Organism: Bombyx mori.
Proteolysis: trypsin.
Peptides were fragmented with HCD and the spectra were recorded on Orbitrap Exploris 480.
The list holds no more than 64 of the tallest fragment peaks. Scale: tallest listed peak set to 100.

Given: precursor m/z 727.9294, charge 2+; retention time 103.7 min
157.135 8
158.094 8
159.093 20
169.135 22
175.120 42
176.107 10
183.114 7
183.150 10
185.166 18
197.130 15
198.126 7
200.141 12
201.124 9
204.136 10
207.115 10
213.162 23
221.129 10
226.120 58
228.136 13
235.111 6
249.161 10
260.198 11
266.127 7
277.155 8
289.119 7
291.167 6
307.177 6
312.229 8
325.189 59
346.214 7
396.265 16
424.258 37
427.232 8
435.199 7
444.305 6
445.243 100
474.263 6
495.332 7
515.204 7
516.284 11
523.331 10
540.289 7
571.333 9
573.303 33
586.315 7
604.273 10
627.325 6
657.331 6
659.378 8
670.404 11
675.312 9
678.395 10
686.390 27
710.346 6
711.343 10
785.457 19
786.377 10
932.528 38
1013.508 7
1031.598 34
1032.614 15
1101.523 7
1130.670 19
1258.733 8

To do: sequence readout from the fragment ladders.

The neutral mass of the precursor (m/z 727.9294, 2+) is 1453.844 Da.

y series, read from the C-terminus, starting from water plus a proton (19.018):
y2 204.136: +185.118 = a gap that may be G + K (this step gives no order)
y3 291.167: +87.031 = S
y5 445.243: +154.076 = a gap that may be G + P (this step gives no order)
y6 516.284: +71.041 = A
y7 573.303: +57.019 = G
y8 686.390: +113.087 = L/I
y9 785.457: +99.067 = V
y10 932.528: +147.071 = F
y11 1031.598: +99.070 = V
y12 1130.670: +99.072 = V
y13 1258.733: +128.063 = Q
From the last y ion to the whole peptide (MH+): 196.12 = a gap that may be P + V (this step gives no order)

b series, N-terminal residue first, counted from a proton (1.007):
b2 197.130: +196.123 = a gap that may be P + V (this step gives no order)
b3 325.189: +128.059 = Q
b4 424.258: +99.069 = V
b5 523.331: +99.073 = V
b6 670.404: +147.073 = F

Together the steps give {196.123}QVVFVLGA{154.076}S{185.118}, with each open stretch written as its mass. L is written for L/I.

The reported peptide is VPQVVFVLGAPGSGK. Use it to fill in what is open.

The gap of 196.123 is VP, calculated 196.121.
The gap of 154.076 is PG, calculated 154.074.
The gap of 185.118 is GK, calculated 185.116.
Peptide mass: 1453.829 Da (calculated).

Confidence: 0.99
Fragment ions:
ion	m/z
a2	169.135
int VL-CO	185.166
b2	197.130
int PQ-CO	198.126
int QV-CO	200.141
y2	204.136
int VL	213.162
int PQ	226.120
int QV	228.136
y3	291.167
b3-H2O	307.177
b3	325.189
int VVF	346.214
a4	396.265
b4	424.258
y5-H2O	427.232
y5	445.243
a5	495.332
y6	516.284
b5	523.331
int PQVVF	571.333
y7	573.303
b6	670.404
y14++	678.395
y8	686.390
y9	785.457
y10	932.528
y11	1031.598
y12	1130.670
y13	1258.733